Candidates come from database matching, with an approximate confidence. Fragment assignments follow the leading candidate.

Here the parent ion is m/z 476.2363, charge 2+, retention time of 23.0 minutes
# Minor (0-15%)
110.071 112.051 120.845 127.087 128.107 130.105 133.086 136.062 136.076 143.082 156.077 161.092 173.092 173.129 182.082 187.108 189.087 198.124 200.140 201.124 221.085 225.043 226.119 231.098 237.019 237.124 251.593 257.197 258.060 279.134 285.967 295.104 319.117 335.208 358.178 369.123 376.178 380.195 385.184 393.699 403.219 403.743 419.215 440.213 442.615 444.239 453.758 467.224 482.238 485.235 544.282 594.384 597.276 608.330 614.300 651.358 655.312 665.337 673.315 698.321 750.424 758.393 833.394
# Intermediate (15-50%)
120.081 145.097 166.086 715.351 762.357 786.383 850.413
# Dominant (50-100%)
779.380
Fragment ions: 166.086 [y1 +F] | 237.124 [y2 +A] | 665.337 [y6] | 779.380 [y7 +N] | 850.413 [y8 +A] | 173.092 [b2 +TA] | 544.282 [b5 +NTR] | 715.351 [b7 +GN] | 358.178 [b7(2+)] | 786.383 [b8 +A] | 393.699 [b8(2+)] | 762.357 [y7-NH3] | 833.394 [y8-NH3] | 698.321 [b7-NH3] | 385.184 [b8-NH3(2+)] | 145.097 [a2] | 758.393 [a8] | 120.081 [Imm-F]
Top hit: TANTRGNAF (secure)
Modifications: none
Formula: C39H62N14O14
Calculated monoisotopic mass: 950.4570 Da
Share of listed intensity explained: 59%
Protein match: Disintegrin and metalloproteinase domain-containing protein 15 (ADAM15, Q13444)
Observed mass: 950.458 Da
Residues the ladder does not order: T4-R5, G6-N7

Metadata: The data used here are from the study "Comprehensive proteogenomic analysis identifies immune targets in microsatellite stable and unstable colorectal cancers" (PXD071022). Taxonomy: Homo sapiens. Conditions of this sample: material: primary tumor tissue (colon); clinical group: colorectal signet ring cell carcinoma; extract: HLA class I peptides (W6/32 immunoprecipitation). The peptides were measured without protease digestion. The measurements were made on Orbitrap Ascend.